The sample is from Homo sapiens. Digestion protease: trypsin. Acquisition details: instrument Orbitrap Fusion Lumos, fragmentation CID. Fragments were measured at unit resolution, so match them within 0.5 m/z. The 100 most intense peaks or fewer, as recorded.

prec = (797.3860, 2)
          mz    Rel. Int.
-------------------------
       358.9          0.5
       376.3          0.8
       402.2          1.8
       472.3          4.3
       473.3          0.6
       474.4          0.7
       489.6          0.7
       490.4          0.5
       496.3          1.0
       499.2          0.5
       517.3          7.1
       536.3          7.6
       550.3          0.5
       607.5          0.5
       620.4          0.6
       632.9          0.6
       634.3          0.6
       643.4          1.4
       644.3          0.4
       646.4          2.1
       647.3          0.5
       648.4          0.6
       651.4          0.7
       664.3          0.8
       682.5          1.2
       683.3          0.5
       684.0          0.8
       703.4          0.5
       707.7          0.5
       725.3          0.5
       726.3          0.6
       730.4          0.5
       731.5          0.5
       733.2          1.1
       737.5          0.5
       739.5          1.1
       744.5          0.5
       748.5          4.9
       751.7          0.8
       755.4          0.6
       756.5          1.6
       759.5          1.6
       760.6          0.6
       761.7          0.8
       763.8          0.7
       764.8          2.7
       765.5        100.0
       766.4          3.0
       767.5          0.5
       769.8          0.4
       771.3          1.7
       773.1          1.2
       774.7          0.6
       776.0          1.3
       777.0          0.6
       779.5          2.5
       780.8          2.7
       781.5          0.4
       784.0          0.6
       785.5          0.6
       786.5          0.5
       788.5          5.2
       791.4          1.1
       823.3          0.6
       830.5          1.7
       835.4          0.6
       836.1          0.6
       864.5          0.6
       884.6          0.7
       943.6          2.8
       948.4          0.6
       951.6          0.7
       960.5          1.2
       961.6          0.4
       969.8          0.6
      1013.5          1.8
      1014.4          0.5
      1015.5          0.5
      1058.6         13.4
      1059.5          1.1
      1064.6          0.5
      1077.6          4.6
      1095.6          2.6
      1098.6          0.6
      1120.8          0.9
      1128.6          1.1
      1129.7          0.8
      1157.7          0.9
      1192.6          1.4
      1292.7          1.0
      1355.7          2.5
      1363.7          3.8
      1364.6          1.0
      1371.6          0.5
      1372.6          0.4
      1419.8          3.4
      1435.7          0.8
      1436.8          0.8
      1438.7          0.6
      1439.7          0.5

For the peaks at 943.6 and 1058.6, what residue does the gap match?
The step is 115.0; aspartate (D) has residue mass 115.0 and matches it.

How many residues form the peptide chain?
Residues: 12.

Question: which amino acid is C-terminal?
R = arginine.

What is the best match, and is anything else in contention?
[+229.1629]-GDDELAIDVM[+15.9949]DR [99%]

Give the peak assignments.
1058.6 → b(8)
536.3 → y(4)
517.3 → b(3)
788.5 → p-H2O^2+
1077.6 → y(9)
1419.8 → b(11)
943.6 → b(7)
646.4 → b(4)
1059.5 → b(8) isotope
647.3 → b(4) isotope

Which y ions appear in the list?
y4 and y9.

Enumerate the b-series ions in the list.
b3, b4, b7, b8 and b11.